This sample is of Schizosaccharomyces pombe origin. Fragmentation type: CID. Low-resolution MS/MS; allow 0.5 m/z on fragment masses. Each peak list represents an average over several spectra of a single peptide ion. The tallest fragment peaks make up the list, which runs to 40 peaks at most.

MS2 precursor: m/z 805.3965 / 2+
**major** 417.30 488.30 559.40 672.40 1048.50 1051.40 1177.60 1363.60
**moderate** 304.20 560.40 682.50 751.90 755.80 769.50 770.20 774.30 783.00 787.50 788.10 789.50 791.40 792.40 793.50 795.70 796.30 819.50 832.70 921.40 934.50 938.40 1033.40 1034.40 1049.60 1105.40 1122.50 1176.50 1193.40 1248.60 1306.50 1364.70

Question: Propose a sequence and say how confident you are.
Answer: VFDAENDFIAALER (near certain)

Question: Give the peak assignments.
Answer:
y2 304.20
y3 417.30
y4 488.30
y5 559.40
y5 isotope 560.40
y6 672.40
y12++ 682.50
y13++ 755.80
b7-NH3 774.30
b7 791.40
b7 isotope 792.40
parent-H2O++ 796.30
y7 819.50
b8-NH3 921.40
y8 934.50
b8 938.40
b9-H2O 1033.40
b9-NH3 1034.40
y9 1048.50
y9 isotope 1049.60
b9 1051.40
b10-NH3 1105.40
b10 1122.50
b11-NH3 1176.50
y10 1177.60
b11 1193.40
y11 1248.60
b12 1306.50
y12 1363.60
y12 isotope 1364.70

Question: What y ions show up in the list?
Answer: y2, y3, y4, y5, y6, y7, y8, y9, y10, y11, y12 and y13.

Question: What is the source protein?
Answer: Dihydroxy-acid dehydratase, mitochondrial (SPAC17G8.06c, Q10318), residues 446 to 459.

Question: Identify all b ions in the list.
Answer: b7, b8, b9, b10, b11 and b12.